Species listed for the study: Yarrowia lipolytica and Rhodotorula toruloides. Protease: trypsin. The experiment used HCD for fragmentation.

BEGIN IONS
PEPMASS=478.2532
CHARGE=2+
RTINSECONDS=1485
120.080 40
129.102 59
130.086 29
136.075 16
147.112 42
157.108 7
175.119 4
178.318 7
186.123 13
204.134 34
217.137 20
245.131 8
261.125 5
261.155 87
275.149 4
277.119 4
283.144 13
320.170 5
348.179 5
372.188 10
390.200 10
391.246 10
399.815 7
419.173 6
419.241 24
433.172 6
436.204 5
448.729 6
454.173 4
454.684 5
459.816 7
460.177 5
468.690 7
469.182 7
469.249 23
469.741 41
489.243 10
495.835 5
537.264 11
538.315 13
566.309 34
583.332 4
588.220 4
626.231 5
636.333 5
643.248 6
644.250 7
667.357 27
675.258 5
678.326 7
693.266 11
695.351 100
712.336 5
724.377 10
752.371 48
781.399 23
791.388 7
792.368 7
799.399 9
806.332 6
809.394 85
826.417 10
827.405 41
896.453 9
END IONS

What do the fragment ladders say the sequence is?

Neutral precursor mass: 954.492 Da, from m/z 478.2532 at charge 2+.

In the y series, reading runs from the C-terminus and begins at water plus a proton (19.018):
y1 147.112: +128.094 = K
y2 204.134: +57.022 = G
y3 261.155: +57.021 = G
y4 390.200: +129.045 = E
y5 537.264: +147.064 = F
y6 636.333: +99.069 = V
y7 799.399: +163.066 = Y
Interval from the last y ion to the full peptide (MH+): 156.10 = R

Reading the b ions from the N-terminus, with a proton (1.007) as the start:
b2 320.170: +319.163 = possibly R + Y
b3 419.241: +99.071 = V
b4 566.309: +147.068 = F
b5 695.351: +129.042 = E
b6 752.371: +57.020 = G
b7 809.394: +57.023 = G
The gap from the last b ion to the whole peptide (MH+, less water) is 128.09, which corresponds to K

The matching sequence is RYVFEGGK, which has a calculated mass of 954.492 Da.

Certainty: very high
Peak assignments: 120.080 (imm. F); 129.102 (y1-H2O); 130.086 (y1-NH3); 136.075 (imm. Y); 147.112 (y1); 186.123 (y2-H2O); 204.134 (y2); 261.155 (y3); 277.119 (FE internal); 320.170 (b2); 348.179 (b5++); 372.188 (y4-H2O); 390.200 (y4); 391.246 (a3); 419.241 (b3); 469.249 (parent-H2O++); 469.741 (parent-NH3++); 537.264 (y5); 538.315 (a4); 566.309 (b4); 636.333 (y6); 667.357 (a5); 678.326 (b5-NH3); 695.351 (b5); 724.377 (a6); 752.371 (b6); 781.399 (a7); 791.388 (b7-H2O); 792.368 (b7-NH3); 799.399 (y7); 809.394 (b7)